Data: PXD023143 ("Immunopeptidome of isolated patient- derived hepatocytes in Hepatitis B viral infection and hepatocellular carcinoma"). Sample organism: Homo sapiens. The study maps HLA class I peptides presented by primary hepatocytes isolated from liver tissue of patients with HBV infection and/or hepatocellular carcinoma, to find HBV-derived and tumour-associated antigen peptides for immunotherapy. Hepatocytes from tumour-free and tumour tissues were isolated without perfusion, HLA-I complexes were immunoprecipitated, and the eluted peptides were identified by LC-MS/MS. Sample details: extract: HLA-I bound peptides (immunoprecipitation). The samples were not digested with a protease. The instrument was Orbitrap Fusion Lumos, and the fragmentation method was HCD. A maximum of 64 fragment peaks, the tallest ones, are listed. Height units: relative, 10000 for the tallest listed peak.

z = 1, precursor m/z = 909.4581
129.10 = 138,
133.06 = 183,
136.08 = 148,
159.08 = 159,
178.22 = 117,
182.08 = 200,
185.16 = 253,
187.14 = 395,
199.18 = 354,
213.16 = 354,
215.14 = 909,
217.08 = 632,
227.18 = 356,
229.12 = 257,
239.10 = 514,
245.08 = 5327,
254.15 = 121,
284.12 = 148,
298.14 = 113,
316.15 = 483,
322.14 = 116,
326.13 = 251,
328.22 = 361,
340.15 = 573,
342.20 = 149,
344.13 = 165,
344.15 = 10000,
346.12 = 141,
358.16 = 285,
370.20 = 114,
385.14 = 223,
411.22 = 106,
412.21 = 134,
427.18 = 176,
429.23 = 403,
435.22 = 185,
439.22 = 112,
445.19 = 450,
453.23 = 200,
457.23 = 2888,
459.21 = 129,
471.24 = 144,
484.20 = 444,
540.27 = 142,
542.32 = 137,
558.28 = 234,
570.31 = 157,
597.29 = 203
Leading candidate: DEVIITGY
Certainty: 99%
Other contenders: -
PTMs: none | Elemental formula: C41H64N8O15 | Theoretical neutral mass: 908.4491 Da | Share of listed intensity explained: 86% | Backbone bonds with an ion: 6 of 7 | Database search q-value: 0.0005 | Source protein: Fumarylacetoacetase (FAH, P16930) | Residues: 388-395 | Protein's organism: Homo sapiens | Order not fixed by the main ion series: D1-E2
Interpreted peaks:
* 344.15 = b3
* 245.08 = b2
* 457.23 = b4
* 215.14 = int IT
* 217.08 = a2
* 340.15 = y3
* 239.10 = y2
* 316.15 = a3
* 429.23 = a4
* 187.14 = int IT-28
* 328.22 = int IIT
* 227.18 = int II
* 213.16 = int VI
* 199.18 = int II-28
* 229.12 = int EV
* 185.16 = int VI-28
* 182.08 = y1
* 453.23 = y4
* 435.22 = y4-18
* 159.08 = int TG
* 570.31 = b5
* 342.20 = int EVI
* 136.08 = imm Y
* 542.32 = a5
* 322.14 = y3-18
* 439.22 = b4-18